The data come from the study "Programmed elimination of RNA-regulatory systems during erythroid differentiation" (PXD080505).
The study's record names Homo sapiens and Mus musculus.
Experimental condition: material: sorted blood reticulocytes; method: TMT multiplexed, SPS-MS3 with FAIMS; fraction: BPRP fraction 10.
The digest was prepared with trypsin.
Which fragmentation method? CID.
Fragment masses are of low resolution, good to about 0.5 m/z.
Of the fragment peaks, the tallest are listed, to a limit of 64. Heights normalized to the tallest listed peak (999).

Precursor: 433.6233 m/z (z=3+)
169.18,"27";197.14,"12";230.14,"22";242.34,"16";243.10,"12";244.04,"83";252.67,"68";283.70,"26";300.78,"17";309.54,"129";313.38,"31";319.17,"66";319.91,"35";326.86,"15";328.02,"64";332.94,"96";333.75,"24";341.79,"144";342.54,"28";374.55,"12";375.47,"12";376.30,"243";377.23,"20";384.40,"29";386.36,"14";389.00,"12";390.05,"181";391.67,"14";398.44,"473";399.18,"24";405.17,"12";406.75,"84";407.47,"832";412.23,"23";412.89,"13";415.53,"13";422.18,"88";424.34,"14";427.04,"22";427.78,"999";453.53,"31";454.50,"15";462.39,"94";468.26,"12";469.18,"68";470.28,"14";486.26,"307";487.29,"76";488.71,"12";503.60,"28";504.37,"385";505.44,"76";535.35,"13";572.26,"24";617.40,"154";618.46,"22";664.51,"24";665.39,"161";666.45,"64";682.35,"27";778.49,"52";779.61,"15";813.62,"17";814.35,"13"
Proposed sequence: QK[+229.1629]PVLQK[+229.1629]
Match confidence: very likely
Modifications: a TMT 6/10/11-plex tag on K2 and a TMT 6/10/11-plex tag on K7
Chemical formula: C54[13C]8H109N13[15N]2O14
Backbone bonds with an ion: 4 of 6
Observed mass: 1297.848 Da
Stretches of unproven order: Q1-K2, P3-V4
Fragment annotation: 244.04 [b2²⁺] | 252.67 [y2²⁺] | 309.54 [y3²⁺] | 332.94 [b4-H2O²⁺] | 341.79 [b4²⁺] | 376.30 [y1] | 377.23 [y1+i] | 398.44 [b5²⁺] | 407.47 [y5²⁺] | 427.78 [precursor-H2O³⁺] | 462.39 [b6²⁺] | 486.26 [b2] | 504.37 [y2] | 505.44 [y2+i] | 617.40 [y3] | 618.46 [y3+i] | 664.51 [b4-H2O] | 665.39 [b4-NH3] | 666.45 [b4-NH3+i] | 682.35 [b4]